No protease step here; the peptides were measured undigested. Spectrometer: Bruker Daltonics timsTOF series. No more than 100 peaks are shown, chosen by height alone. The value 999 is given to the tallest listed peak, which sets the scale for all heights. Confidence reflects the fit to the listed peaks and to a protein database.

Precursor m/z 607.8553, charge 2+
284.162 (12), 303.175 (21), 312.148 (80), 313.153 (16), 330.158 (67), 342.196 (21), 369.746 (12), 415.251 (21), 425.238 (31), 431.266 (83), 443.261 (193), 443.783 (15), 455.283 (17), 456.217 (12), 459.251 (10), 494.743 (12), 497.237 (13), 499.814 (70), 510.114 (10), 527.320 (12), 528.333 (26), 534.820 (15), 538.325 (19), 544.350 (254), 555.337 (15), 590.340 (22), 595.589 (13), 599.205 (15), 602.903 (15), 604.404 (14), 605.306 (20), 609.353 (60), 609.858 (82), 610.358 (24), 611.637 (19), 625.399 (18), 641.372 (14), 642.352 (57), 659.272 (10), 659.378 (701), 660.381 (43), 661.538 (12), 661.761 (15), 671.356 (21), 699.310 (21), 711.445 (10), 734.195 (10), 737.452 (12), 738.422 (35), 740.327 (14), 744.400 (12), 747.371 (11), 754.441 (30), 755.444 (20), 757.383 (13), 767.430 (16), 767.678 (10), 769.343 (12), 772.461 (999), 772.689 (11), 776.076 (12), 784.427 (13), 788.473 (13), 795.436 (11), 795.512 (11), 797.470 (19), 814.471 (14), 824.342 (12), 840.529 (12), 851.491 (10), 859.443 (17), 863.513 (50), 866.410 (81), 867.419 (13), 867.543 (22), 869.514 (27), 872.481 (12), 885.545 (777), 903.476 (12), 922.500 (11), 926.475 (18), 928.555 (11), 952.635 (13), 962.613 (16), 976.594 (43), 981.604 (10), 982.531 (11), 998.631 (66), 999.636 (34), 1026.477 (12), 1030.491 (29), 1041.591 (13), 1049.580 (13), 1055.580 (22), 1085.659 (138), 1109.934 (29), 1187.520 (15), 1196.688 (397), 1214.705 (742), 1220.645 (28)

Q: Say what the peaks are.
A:
  303.175 y(2)
  431.266 y(3)
  544.350 y(4)
  659.378 y(5)
  772.461 y(6)
  885.545 y(7)
  998.631 y(8)
  499.814 y(8)^2+
  1085.659 y(9)
  330.158 b(3)
  671.356 b(6)
  784.427 b(7)
  527.320 y(4)-NH3
  641.372 y(5)-H2O
  642.352 y(5)-NH3
  754.441 y(6)-H2O
  867.543 y(7)-H2O
  981.604 y(8)-NH3
  534.820 y(9)-NH3^2+
  312.148 b(3)-H2O
  425.238 b(4)-H2O
  538.325 b(5)-H2O
  1214.705 precursor
  342.196 int LLD
  455.283 int ILLD
  313.153 b(3)-H2O isotope
  660.381 y(5) isotope
  755.444 y(6)-H2O isotope
  999.636 y(8) isotope

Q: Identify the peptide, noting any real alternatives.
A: ESILLDIKQR, 0.99

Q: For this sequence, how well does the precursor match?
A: The expected m/z is 607.8588, making the error -5.7 ppm.

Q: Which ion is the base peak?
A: Ion y(6) is the peak at m/z 772.461: the last 6 residues (LDIKQR), charge 1+.

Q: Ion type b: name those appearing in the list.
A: b3, b6 and b7.